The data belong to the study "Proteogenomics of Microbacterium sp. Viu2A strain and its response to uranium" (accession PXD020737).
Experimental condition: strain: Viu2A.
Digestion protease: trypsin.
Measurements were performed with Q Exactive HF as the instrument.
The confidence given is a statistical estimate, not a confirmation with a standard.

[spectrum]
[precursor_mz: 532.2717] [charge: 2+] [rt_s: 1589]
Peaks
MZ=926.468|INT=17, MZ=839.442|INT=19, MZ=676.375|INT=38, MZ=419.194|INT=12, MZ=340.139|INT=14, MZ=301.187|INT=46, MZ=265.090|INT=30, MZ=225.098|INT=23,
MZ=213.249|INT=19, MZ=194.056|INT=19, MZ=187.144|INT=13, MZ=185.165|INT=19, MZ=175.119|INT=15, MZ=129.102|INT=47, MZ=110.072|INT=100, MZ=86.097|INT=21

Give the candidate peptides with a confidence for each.
HSYPIYQR
Estimated probability: 99%

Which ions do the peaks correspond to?
86.10,imm(L/I)
110.07,imm(H)
175.12,y1
225.10,b2
676.38,y5
839.44,y6
926.47,y7

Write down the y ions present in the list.
y1, y5, y6 and y7.

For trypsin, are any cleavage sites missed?
Zero missed sites.

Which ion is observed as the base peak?
The peak at m/z 110.072 is imm(H): the immonium ion of histidine.